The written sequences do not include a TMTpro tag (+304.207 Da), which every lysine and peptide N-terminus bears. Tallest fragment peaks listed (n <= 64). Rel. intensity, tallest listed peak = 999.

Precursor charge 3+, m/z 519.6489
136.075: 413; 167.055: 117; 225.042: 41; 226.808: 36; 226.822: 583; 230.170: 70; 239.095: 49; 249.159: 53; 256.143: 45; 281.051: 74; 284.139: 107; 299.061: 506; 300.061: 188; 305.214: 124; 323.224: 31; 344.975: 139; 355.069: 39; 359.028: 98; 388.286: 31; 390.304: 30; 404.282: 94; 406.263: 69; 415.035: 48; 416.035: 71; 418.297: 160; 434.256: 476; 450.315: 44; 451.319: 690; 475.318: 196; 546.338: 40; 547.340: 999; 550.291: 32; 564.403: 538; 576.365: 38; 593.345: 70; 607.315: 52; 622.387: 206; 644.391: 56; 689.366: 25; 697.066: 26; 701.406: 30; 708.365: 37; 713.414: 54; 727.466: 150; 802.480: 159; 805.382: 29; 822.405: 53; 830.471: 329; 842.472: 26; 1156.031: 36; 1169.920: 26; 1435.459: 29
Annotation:
136.08 → immonium Y
256.14 → internal PW-CO
284.14 → internal PW
305.21 → cleaved tag
406.26 → a1
434.26 → b1
451.32 → y1
547.34 → b2
564.40 → y2
644.39 → b3
727.47 → y3
802.48 → a4
830.47 → b4
Peptide: ELPWYLK (98%)
Modified residues: only the fixed ones
Chemical formula: C64[13C]14H119N11[15N]4O17
Bond coverage: 6 of 6
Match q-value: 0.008
Protein: Membrane protein (Bd1578, Q6MMP8)
Residues: 306-312
Measured neutral mass: 1555.925 Da
Probably mixed in: VAFINTGFLDR, 3+, precursor 519.63. Ions: b2 475.32, y5 607.32, b3 622.39, y6 708.37, y7 822.41

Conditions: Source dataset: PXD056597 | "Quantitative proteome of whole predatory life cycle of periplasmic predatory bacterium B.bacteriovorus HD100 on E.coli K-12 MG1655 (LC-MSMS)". The origin of the sample is Bdellovibrio bacteriovorus HD100. Cell pellets boiled in SDS/DTT, SP3 cleanup, trypsin digestion, TMTpro 18-plex labelling with pooled reference, high-pH reversed-phase prefractionation into 9 pools, nano-LC C18 DDA on Orbitrap with HCD. The enzyme used for digestion was trypsin. Data acquired on Orbitrap Fusion Lumos.